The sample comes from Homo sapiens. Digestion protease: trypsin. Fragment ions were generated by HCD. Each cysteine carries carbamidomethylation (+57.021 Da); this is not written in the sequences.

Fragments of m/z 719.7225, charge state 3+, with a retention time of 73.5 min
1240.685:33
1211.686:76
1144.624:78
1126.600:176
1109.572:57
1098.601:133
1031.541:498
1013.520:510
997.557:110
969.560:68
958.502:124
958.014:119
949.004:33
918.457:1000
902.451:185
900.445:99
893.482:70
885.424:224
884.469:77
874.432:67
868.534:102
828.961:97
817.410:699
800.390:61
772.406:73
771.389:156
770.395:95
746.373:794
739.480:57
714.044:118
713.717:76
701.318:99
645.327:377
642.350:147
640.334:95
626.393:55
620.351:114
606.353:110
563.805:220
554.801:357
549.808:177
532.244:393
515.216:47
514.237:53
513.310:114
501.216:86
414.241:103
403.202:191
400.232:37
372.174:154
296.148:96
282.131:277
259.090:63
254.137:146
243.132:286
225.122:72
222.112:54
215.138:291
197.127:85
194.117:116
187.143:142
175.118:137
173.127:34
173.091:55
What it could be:
#1 (ac)-TVKEITGFLLIQAWPENR, probability 85%
#2 something unlisted, probability 15%
Modified residues: acetylation on the N-terminus
Molecular formula: C100H157N25O28
Monoisotopic mass: 2156.1630 Da
Precursor error: -8.0 ppm
Organism: Homo sapiens
Precursor neutral mass: 2156.146 Da
Peak assignments: y(1) = 175.118 | y(7) = 900.445 | y(8) = 1013.520 | y(9) = 1126.600 | y(9) 2+ = 563.805 | y(10) 2+ = 620.351 | y(16) 2+ = 958.014 | b(2) = 243.132 | y(9)-NH3 = 1109.572 | y(9)-H2O 2+ = 554.801 | y(16)-H2O 2+ = 949.004 | b(2)-H2O = 225.122 | a(2) = 215.138 | parent-H2O 3+ = 713.717 | parent-NH3 3+ = 714.044